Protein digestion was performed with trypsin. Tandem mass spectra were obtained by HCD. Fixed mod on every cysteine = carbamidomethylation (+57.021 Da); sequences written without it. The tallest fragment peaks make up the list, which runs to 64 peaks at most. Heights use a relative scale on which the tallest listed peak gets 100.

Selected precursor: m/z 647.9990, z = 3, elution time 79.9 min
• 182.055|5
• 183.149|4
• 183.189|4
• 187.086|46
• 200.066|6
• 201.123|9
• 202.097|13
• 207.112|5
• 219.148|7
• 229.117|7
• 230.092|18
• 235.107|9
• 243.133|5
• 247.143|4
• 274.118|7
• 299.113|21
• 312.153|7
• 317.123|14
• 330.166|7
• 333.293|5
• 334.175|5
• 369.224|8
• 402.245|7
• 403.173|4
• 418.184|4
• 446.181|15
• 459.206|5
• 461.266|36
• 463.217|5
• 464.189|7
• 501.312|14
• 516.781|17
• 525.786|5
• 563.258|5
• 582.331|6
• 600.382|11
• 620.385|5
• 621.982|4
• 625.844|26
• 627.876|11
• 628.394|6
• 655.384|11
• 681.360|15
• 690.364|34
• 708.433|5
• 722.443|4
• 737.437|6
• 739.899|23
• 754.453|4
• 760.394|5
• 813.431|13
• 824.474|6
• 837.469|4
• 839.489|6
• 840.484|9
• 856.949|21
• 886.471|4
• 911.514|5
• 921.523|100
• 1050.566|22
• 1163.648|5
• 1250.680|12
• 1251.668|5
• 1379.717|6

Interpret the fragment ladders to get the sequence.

The precursor sits at m/z 647.9990 with charge 3+, so the neutral mass is 1940.975 Da.

y fragments, read from the C-terminus, starting with one water and one proton (19.018):
y? 402.245: +383.227 = a stretch of undetermined residues
y? 501.312: +99.067 = V
y? 600.382: +99.070 = V
y? 737.437: +137.055 = H
y? 824.474: +87.037 = S
y? 921.523: +97.049 = P
y? 1050.566: +129.043 = E
y? 1163.648: +113.082 = L/I
y? 1250.680: +87.032 = S
y? 1379.717: +129.037 = E
From the final y ion to the whole peptide (MH+): 562.27 = a stretch of undetermined residues

Starting from a proton (1.007), the b series reads from the N-terminus:
b? 230.092: +229.085 = maybe D + N; order not shown
b? 317.123: +87.031 = S
b? 464.189: +147.066 = F
b? 563.258: +99.069 = V

That gives {229.085}SFVESLEPSHVV{383.227}; these steps do not settle the rest. Each L may be isoleucine.

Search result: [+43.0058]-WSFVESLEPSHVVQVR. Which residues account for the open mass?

229.085 = [+43.0058]-W (calculated 229.085)
383.227 = QVR (calculated 383.228)
Total: 1940.974 Da calculated, 1940.975 Da from the precursor.

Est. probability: 99%
Fragment assignments:
internal SL 201.123
a1 202.097
internal SF-CO 207.112
internal FV-CO 219.148
internal VE 229.117
b1 230.092
internal SF 235.107
internal LE 243.133
internal FV 247.143
b2-H2O 299.113
internal ESL-H2O 312.153
b2 317.123
internal ESL 330.166
internal SFV 334.175
y6++ 369.224
y3 402.245
b3-H2O 446.181
internal ESLE 459.206
y8++ 461.266
internal SFVE 463.217
b3 464.189
y4 501.312
y9-H2O++ 516.781
y9++ 525.786
b4 563.258
y10++ 582.331
y5 600.382
y11++ 625.844
y12-H2O++ 681.360
y12++ 690.364
y6 737.437
y13++ 739.899
y14++ 813.431
y7 824.474
y15++ 856.949
y8 921.523
y9 1050.566
y10 1163.648
y11 1250.680
y12 1379.717